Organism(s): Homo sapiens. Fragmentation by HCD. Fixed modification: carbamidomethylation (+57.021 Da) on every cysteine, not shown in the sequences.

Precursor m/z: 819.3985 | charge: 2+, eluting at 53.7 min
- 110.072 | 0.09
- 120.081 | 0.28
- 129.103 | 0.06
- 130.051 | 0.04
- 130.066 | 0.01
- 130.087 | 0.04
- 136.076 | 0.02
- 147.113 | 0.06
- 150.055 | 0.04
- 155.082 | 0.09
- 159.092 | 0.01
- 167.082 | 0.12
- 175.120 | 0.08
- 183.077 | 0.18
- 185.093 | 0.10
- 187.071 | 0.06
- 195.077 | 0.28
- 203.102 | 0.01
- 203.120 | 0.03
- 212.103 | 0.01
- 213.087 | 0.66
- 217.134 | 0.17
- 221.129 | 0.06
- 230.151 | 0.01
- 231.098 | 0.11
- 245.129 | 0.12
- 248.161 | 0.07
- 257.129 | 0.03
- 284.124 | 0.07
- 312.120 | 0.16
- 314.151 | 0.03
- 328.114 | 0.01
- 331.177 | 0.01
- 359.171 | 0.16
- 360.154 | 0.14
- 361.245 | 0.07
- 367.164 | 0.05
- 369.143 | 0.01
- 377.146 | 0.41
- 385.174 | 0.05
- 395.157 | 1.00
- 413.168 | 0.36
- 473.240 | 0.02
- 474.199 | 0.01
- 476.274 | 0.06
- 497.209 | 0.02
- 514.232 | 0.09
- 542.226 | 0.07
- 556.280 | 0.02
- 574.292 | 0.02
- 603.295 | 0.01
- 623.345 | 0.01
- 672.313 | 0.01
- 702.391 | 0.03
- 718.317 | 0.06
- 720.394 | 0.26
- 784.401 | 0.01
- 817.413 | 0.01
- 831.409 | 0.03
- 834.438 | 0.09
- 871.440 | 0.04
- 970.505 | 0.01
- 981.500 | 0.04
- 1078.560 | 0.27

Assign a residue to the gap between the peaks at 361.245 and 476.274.
Spacing 115.029 -> aspartate (D), residue mass 115.027.

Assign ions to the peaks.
{"b4-H2O": 395.157, "int(ET-H2O)": 213.087, "b4": 413.168, "F immonium": 120.081, "y9": 1078.560, "y6": 720.394, "b2": 183.077, "int(FP-CO)": 217.134, "b3": 312.120, "int(PFN)": 359.171, "int(PFD)": 360.154, "int(FP)": 245.129, "int(ET)": 231.098, "y7": 834.438, "a2": 155.082, "a3": 284.124, "b5-H2O": 542.226, "y2": 248.161, "y3": 361.245, "int(PFNPFD)": 718.317, "y1-H2O": 129.103, "y4": 476.274, "y1": 147.113, "a4": 385.174, "y1-NH3": 130.087, "y8": 981.500, "int(PFDL)": 473.240, "int(PFDLT)": 574.292, "y2-H2O": 230.151, "int(NPFD)": 474.199, "int(ET-CO)": 203.102, "y5": 623.345, "int(PFNPF)": 603.295, "y7-NH3": 817.413, "int(NP)": 212.103}

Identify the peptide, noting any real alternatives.
[-17.0265]-QAETFPFNPFDLTK (confidence 0.99)

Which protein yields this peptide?
Catalase (CAT, P04040), residues 288 to 301.